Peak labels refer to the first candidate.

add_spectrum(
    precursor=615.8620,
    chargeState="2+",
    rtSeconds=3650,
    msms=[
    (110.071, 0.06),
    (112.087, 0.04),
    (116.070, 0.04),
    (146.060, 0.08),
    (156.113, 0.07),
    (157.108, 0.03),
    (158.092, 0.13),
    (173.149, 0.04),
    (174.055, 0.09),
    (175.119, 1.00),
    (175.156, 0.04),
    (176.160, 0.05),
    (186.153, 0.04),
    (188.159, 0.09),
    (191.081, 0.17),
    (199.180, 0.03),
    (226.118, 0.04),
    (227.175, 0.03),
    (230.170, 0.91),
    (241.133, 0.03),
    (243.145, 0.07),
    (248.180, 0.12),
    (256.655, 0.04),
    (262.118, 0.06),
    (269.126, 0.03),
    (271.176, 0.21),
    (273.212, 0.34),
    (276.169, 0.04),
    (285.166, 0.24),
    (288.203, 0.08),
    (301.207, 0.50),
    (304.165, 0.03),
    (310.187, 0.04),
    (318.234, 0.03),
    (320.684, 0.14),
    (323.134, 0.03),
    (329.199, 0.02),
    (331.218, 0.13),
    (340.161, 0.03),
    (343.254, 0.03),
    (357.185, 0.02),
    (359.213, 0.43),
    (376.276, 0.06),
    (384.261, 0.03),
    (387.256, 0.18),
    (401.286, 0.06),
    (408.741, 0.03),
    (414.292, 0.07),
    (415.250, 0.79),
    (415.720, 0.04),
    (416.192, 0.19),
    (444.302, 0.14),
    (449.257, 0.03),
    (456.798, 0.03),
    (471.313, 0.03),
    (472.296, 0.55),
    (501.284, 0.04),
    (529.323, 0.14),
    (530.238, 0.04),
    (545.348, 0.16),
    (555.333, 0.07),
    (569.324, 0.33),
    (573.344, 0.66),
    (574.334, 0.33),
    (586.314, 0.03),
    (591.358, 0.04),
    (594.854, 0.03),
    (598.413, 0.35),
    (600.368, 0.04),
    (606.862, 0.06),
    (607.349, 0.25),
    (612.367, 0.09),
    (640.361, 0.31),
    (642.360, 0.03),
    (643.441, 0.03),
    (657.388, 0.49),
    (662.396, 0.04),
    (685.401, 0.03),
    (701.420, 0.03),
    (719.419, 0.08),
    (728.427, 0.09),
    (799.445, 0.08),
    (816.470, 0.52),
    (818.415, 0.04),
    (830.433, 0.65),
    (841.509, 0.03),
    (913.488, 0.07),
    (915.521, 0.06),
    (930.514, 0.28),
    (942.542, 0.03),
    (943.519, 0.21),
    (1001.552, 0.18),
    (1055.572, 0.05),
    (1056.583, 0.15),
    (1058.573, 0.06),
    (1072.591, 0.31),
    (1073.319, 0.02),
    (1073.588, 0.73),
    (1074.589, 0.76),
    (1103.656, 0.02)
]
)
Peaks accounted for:
175.119: y1 +R
288.203: y2 +L
401.286: y3 +I
591.358: y4 +W(+3.99)
662.396: y5 +A
719.419: y6 +G
816.470: y7 +P
408.741: y7²⁺
930.514: y8 +N
301.207: b1 +(+229.16)-A
415.250: b2 +N
569.324: b4 +PG
640.361: b5 +A
830.433: b6 +W(+3.99)
943.519: b7 +I
157.108: y1-H2O
158.092: y1-NH3
271.176: y2-NH3
384.261: y3-NH3
574.334: y4-NH3
799.445: y7-NH3
913.488: y8-NH3
273.212: a1
387.256: a2
612.367: a5
915.521: a7
607.349: precursor-NH3²⁺
199.180: int IL-CO
226.118: int PGA
227.175: int IL
262.118: int AW(+3.99)
269.126: int NPG
276.169: int W(+3.99)I-CO
304.165: int W(+3.99)I
340.161: int NPGA
416.192: int PGAW(+3.99)
642.360: int PGAW(+3.99)IL
112.087: immonium R-NH3
230.170: cleaved tag
Proposed peptide: (+229.16)-ANPGAW(+3.99)ILR - 90%
Molecular formula: C53[13C]4H92N15[15N]O14; Calculated monoisotopic mass: 1229.7083 Da; Precursor mass error: +0.9 ppm; Intensity explained: 51%; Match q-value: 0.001; Measured neutral mass: 1229.709 Da

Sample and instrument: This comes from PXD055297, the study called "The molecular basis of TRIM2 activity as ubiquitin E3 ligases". The study covers Homo sapiens and Mus musculus. The peptides come from proteins digested with trypsin. For these spectra the fragmentation method was HCD.